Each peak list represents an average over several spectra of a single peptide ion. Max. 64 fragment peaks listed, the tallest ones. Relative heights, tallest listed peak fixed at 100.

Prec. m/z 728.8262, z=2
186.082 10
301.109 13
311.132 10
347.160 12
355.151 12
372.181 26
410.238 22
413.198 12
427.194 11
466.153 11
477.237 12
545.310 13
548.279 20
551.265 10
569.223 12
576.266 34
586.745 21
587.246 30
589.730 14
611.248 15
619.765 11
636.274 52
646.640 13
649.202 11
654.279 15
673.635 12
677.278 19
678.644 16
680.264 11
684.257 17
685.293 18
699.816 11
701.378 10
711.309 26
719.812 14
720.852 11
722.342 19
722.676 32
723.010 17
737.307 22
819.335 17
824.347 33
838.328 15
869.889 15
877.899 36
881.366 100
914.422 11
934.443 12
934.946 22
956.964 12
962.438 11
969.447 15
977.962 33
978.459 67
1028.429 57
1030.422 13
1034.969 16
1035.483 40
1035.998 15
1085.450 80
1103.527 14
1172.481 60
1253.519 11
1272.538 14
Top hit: ANVSGFGSDQFDGR
Probability: 99%
PTMs: none
Monoisotopic mass: 1455.6379 Da
Explained intensity: 43%
Bonds covered: 8 of 13
Order taken from the database: A1-N2, D9-F11, D12-R14
Fragment annotation:
186.082 10 b2+
301.109 13 unassigned
311.132 10 unassigned
347.160 12 y3+
355.151 12 b4-NH3+
372.181 26 b4+
410.238 22 unassigned
413.198 12 unassigned
427.194 11 unassigned
466.153 11 unassigned
477.237 12 unassigned
545.310 13 unassigned
548.279 20 a6+
551.265 10 unassigned
569.223 12 unassigned
576.266 34 b6+
586.745 21 y11++
587.246 30 y11++ iso1
589.730 14 unassigned
611.248 15 unassigned
619.765 11 unassigned
636.274 52 y12++
646.640 13 unassigned
649.202 11 unassigned
654.279 15 unassigned
673.635 12 unassigned
677.278 19 unassigned
678.644 16 unassigned
680.264 11 unassigned
684.257 17 unassigned
685.293 18 unassigned
699.816 11 unassigned
701.378 10 unassigned
711.309 26 unassigned
719.812 14 precursor-H2O++
720.852 11 unassigned
722.342 19 unassigned
722.676 32 unassigned
723.010 17 unassigned
737.307 22 y6+
819.335 17 unassigned
824.347 33 y7+
838.328 15 unassigned
869.889 15 unassigned
877.899 36 unassigned
881.366 100 y8+
914.422 11 unassigned
934.443 12 unassigned
934.946 22 unassigned
956.964 12 unassigned
962.438 11 unassigned
969.447 15 unassigned
977.962 33 unassigned
978.459 67 unassigned
1028.429 57 y9+
1030.422 13 unassigned
1034.969 16 unassigned
1035.483 40 unassigned
1035.998 15 unassigned
1085.450 80 y10+
1103.527 14 unassigned
1172.481 60 y11+
1253.519 11 y12-H2O+
1272.538 14 unassigned

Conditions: The sample was taken from Zea mays. Ion dissociation was performed by CID.